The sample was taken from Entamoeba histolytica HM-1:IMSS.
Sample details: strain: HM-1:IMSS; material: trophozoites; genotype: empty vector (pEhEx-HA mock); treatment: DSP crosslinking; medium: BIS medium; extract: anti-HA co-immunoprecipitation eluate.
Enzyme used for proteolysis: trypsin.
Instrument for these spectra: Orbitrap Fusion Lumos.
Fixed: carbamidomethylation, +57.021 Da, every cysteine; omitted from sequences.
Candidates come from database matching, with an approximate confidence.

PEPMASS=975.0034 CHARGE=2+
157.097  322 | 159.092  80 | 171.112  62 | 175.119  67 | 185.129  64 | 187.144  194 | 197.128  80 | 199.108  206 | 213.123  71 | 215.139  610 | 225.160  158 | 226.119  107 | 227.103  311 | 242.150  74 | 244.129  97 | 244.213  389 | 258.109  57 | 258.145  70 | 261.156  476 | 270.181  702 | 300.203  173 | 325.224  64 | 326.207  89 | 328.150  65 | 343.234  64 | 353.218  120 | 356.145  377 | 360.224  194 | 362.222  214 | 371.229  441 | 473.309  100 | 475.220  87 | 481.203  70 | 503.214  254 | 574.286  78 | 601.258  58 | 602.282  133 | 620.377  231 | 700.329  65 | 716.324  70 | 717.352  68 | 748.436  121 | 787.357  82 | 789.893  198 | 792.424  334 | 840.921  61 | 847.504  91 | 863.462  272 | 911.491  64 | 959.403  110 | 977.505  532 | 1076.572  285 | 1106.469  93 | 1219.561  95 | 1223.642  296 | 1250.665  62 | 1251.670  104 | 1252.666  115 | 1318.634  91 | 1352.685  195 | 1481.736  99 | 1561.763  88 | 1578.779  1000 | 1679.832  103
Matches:
#1 GVLTPEEFVNAGDFLVNK (0.99)
Molecular formula: C89H137N21O28
Explained intensity: 73%
Bonds covered: 14 of 17
Protein match: Autophagocytosis protein, putative (EHI_194330, C4LZU7)
Neutral mass: 1947.992 Da
Peaks accounted for:
157.097 → b2+
171.112 → TP-CO internal
187.144 → LT-CO internal
197.128 → LT-H2O internal
199.108 → TP internal
215.139 → LT internal
227.103 → PE internal
244.129 → y2-NH3+
261.156 → y2+
270.181 → b3+
328.150 → TPE internal
343.234 → a4+
353.218 → b4-H2O+
356.145 → PEE internal
360.224 → y3+
371.229 → b4+
473.309 → y4+
503.214 → PEEF internal
602.282 → PEEFV internal
620.377 → y5+
716.324 → PEEFVN internal
789.893 → y14++
792.424 → y7+
863.462 → y8+
977.505 → y9+
1076.572 → y10+
1223.642 → y11+
1352.685 → y12+
1481.736 → y13+
1561.763 → y14-NH3+
1578.779 → y14+
1679.832 → y15+